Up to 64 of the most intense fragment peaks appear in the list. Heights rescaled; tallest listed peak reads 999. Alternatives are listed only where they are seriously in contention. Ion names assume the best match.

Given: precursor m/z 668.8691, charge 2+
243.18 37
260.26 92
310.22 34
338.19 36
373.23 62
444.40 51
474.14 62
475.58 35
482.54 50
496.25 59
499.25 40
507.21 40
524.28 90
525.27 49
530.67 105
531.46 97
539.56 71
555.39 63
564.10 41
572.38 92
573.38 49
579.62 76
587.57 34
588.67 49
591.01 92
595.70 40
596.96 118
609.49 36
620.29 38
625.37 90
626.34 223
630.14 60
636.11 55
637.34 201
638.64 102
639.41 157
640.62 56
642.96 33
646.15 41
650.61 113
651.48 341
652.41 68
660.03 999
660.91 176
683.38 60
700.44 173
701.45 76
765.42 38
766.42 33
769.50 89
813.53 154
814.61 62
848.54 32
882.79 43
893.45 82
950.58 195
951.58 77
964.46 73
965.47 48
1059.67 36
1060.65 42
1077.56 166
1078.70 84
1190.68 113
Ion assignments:
  243.18 y2-NH3
  260.26 y2
  373.23 y3
  444.40 y4
  496.25 a5
  507.21 b5-NH3
  524.28 b5
  555.39 y5-NH3
  572.38 y5
  596.96 y10++
  620.29 b6-NH3
  637.34 b6
  660.03 parent-H2O++
  683.38 y6-NH3
  700.44 y6
  701.45 y6 13C
  765.42 b7
  813.53 y7
  814.61 y7 13C
  893.45 b8
  950.58 y8
  951.58 y8 13C
  964.46 b9
  965.47 b9 13C
  1059.67 b10-H2O
  1077.56 b10
  1078.70 y9
  1190.68 b11
Candidate: GSNQHLQQALLK
Match confidence: almost certain
Calculated mass: 1335.7259 Da
Intensity explained: 55%
Backbone bonds with an ion: 10 of 11
Protein's organism: Trypanosoma brucei
Residues whose order the peaks leave open: G1-S2

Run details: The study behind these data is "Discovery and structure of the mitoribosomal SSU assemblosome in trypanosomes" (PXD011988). The sample analysed here came from Trypanosoma brucei brucei TREU927. Recorded for this sample: strain: TREU927; material: affinity-purified mitoribosomal small subunit assembly intermediate. Digestion of the proteins employed trypsin. The data come from LTQ Orbitrap Elite. Fragments were measured at unit resolution, so match them within 0.5 m/z.